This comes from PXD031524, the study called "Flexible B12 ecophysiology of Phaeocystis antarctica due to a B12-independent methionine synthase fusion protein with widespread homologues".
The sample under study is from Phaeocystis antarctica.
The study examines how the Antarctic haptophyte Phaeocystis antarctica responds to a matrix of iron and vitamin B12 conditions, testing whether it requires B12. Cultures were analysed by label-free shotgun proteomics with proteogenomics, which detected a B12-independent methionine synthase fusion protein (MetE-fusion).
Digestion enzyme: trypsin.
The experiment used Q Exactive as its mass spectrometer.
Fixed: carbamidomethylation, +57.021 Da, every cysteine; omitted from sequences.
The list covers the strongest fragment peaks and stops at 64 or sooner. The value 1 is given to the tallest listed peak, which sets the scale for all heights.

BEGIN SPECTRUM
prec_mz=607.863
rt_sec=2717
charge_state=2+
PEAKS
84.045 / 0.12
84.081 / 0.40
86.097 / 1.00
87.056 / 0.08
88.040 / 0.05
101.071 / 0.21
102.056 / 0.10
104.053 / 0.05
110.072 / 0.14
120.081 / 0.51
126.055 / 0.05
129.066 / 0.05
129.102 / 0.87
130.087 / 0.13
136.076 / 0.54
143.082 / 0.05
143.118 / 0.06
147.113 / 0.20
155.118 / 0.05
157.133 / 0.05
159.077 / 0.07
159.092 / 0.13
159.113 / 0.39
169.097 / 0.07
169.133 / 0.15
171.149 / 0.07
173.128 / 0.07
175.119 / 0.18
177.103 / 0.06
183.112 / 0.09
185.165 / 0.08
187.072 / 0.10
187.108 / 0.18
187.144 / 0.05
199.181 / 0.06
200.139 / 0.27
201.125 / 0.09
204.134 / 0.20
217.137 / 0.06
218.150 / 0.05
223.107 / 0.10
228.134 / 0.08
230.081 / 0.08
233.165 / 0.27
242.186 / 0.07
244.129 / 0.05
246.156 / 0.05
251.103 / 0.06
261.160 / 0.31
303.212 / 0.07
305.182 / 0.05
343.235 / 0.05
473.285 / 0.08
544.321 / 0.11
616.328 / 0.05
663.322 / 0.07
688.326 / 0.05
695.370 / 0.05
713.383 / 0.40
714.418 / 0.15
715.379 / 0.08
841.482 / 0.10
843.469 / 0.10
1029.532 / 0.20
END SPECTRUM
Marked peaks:
147.113: y1
204.134: y2
616.328: y6
713.383: y7
841.482: y8
261.160: b2
129.102: y1-H2O
130.087: y1-NH3
187.108: y2-NH3
695.370: y7-H2O
233.165: a2
84.081: K-NH3 immonium
86.097: L/I immonium
88.040: D immonium
120.081: F immonium
Rank 1: LFIKPPDTVGK
Assignment confidence: almost certain, 99%
Share of listed intensity explained: 48% | Backbone bonds with an ion: 6 of 10 | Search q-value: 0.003 | Residues whose order the peaks leave open: L1-F2, P6-V9